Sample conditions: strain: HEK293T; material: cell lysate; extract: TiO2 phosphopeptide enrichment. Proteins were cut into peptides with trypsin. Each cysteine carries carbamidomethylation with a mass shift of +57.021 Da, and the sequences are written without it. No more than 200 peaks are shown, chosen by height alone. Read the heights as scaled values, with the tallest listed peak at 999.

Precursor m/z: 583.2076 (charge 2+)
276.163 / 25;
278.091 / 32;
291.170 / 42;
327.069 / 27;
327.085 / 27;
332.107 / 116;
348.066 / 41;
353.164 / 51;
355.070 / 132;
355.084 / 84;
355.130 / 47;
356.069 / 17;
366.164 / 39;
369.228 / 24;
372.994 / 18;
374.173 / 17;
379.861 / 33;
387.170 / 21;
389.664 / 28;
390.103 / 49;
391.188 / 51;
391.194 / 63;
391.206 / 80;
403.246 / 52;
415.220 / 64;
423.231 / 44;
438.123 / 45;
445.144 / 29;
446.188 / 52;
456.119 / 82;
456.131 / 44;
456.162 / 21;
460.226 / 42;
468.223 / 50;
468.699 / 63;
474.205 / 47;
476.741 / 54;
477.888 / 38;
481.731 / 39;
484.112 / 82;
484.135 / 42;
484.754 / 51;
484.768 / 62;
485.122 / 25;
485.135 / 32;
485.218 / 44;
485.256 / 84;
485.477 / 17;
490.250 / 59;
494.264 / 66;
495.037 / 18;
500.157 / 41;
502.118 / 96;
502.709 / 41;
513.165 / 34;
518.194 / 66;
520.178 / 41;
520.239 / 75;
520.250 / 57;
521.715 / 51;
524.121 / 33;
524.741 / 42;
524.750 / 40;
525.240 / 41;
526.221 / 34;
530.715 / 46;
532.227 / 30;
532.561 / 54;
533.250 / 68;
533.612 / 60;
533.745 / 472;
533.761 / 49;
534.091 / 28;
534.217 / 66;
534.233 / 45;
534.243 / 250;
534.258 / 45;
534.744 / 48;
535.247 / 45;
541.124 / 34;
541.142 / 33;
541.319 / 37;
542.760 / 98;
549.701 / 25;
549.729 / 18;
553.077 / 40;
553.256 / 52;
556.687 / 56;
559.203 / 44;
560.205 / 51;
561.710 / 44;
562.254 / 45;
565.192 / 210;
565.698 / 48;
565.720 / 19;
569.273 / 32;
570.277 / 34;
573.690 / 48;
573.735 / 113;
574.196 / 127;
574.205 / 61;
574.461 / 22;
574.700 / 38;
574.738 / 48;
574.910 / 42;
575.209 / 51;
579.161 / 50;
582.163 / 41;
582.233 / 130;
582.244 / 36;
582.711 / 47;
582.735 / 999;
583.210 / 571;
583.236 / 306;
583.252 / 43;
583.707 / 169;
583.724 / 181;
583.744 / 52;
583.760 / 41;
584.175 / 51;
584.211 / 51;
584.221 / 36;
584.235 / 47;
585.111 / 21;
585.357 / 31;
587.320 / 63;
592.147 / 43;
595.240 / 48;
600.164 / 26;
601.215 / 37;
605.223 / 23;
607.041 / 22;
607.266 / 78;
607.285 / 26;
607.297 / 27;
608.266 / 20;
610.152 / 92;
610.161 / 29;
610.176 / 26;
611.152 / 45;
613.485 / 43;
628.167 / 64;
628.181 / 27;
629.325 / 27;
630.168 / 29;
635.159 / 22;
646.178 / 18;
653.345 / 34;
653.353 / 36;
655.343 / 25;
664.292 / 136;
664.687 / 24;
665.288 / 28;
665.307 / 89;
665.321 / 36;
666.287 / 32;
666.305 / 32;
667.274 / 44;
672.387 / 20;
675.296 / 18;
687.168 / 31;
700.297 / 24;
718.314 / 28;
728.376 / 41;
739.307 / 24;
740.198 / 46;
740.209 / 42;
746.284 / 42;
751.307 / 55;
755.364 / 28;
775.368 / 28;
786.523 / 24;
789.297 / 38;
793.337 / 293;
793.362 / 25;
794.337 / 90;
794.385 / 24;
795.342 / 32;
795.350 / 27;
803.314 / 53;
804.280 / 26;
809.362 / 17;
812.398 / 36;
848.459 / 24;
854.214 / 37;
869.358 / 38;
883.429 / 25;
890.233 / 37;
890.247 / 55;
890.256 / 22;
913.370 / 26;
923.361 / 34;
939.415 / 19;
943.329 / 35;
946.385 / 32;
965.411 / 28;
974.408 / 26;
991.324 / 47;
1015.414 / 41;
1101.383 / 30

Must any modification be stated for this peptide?
Yes, the peptide carries phosphorylation on Y2.

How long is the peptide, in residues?
Peptide length = 9 residues.

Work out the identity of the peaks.
276.163 y2 +TR, 391.194 y3 +D, 520.239 y4 +E, 607.266 y5 +S, 664.292 y6 +G, 793.337 y7 +E, 502.118 b3 +EY(+79.97)E, 646.178 b5 +GS, 890.247 b7 +ED, 374.173 y3-NH3, 355.070 b2-H2O, 484.112 b3-H2O, 541.142 b4-H2O, 628.167 b5-H2O, 534.217 precursor-H3PO4 2+, 574.196 precursor-H2O 2+, 583.210 precursor 2+, 574.700 precursor-H2O 2+ isotope, 583.707 precursor 2+ isotope, 608.266 y5 isotope, 794.337 y7 isotope, 795.342 y7 2nd isotope

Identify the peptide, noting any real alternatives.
{"EY(+79.97)EGSEDTR": "confident"}

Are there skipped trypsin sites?
No missed sites.

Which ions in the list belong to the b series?
b3, b5 and b7.

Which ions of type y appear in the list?
y2, y3, y4, y5, y6 and y7.

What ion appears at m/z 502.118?
m/z 502.118, ion b3, the first 3 residues (EYE), charge 1+.